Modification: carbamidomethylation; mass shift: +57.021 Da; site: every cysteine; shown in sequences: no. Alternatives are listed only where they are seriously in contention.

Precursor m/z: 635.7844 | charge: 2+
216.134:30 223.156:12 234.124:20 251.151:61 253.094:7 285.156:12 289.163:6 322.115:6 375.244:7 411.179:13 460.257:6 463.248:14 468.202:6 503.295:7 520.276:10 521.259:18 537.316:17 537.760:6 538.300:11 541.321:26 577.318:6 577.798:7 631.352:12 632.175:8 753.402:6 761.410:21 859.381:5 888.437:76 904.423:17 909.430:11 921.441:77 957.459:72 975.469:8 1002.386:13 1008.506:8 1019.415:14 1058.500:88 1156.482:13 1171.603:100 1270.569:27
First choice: SKS(+79.97)PCQTLGGR
Confidence in the match: 0.90
Lower-ranked matches: S(+79.97)KSPCQTLGGR (0.05)
Positional isomers that this scan does not fully resolve.
PTMs: phosphorylation on S3 | Elemental formula: C47H84N17O20PS | Mass error: +0.4 ppm | Intensity explained: 27% | Bonds covered: 5 of 10 | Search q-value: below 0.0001 | From protein: TERF1-interacting nuclear factor 2 (TINF2, Q9BSI4) | Organism: Homo sapiens | Observed mass: 1269.554 Da | Order taken from the database: S1-K2, P4-C5, T7-L8, G9-R11
Identified fragments, assuming the first:
- 216.134: b2
- 285.156: b3-98
- 289.163: y3
- 503.295: y5
- 631.352: y6
- 888.437: y8
- 957.459: y9-98
- 1270.569: prec

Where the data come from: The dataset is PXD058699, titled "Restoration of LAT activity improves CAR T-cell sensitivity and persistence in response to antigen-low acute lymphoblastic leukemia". Sample origin: Homo sapiens. Protease: trypsin. These spectra were measured on Q Exactive HF-X. These are deconvoluted peaks, so an ion of higher charge, the precursor included, can appear at its 1+ m/z.